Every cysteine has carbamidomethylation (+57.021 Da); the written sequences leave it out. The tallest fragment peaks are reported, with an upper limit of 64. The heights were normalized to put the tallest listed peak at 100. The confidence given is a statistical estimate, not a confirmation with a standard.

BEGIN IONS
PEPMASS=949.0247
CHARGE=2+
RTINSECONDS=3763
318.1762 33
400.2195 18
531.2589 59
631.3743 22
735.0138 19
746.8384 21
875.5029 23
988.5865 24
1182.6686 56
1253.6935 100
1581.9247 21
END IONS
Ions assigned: 318.1762 y3 +GNK, 631.3743 y6 +SLL, 875.5029 y8 +LM, 988.5865 y9 +L, 1182.6686 y11 +GH, 1253.6935 y12 +A, 400.2195 b4, 531.2589 b5 +M
Top candidate: LTANMIAGHLLMSLLGNK, 90%
Modified residues: none
Molecular formula: C83H145N23O23S2
Precursor error: +1.2 ppm
Protein: ATP synthase subunit a (ATP6, B7S640)
Species: Nezara viridula

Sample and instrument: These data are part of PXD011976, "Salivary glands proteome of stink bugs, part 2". Sample organism: Nezara viridula. Digestion was done with trypsin. Analysis was carried out on Q Exactive Plus.